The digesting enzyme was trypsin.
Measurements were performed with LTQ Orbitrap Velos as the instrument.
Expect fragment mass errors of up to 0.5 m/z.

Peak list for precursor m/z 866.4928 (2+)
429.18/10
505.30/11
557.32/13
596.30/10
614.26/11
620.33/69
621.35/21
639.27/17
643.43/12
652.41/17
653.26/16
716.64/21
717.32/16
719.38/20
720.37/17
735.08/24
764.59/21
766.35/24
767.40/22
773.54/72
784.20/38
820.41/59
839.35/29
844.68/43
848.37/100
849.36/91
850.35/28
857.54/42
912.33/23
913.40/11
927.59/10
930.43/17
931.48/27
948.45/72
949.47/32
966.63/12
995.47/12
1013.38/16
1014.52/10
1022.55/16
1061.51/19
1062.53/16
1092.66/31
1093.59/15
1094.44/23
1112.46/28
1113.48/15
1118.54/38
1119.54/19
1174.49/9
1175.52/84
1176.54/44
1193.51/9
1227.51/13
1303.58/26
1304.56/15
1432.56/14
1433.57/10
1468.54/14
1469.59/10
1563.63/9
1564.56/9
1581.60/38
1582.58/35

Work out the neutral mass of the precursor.
1730.971 Da, the result of (m/z minus 1.00728) times 2.

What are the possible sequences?
SVIEQGGIQTVDQLIK(+4.03)
Assignment confidence: 0.99

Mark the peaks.
* 429.18 = b4
* 505.30 = y4
* 614.26 = b6
* 620.33 = y5
* 621.35 = y5 iso1
* 652.41 = y12++
* 719.38 = y6
* 766.35 = b8-H2O
* 773.54 = y14++
* 784.20 = b8
* 820.41 = y7
* 857.54 = precursor-H2O++
* 912.33 = b9
* 913.40 = b9 iso1
* 930.43 = y8-H2O
* 948.45 = y8
* 949.47 = y8 iso1
* 995.47 = b10-H2O
* 1013.38 = b10
* 1014.52 = b10 iso1
* 1061.51 = y9
* 1062.53 = y9 iso1
* 1094.44 = b11-H2O
* 1112.46 = b11
* 1113.48 = b11 iso1
* 1118.54 = y10
* 1119.54 = y10 iso1
* 1175.52 = y11
* 1176.54 = y11 iso1
* 1227.51 = b12
* 1303.58 = y12
* 1304.56 = y12 iso1
* 1432.56 = y13
* 1433.57 = y13 iso1
* 1468.54 = b14
* 1469.59 = b14 iso1
* 1563.63 = b15-H2O
* 1564.56 = b15-H2O iso1
* 1581.60 = b15
* 1582.58 = b15 iso1

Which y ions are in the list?
y4, y5, y6, y7, y8, y9, y10, y11, y12, y13 and y14.

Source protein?
Programmed cell death 6-interacting protein (PDCD6IP, Q8WUM4), residues 423 to 438.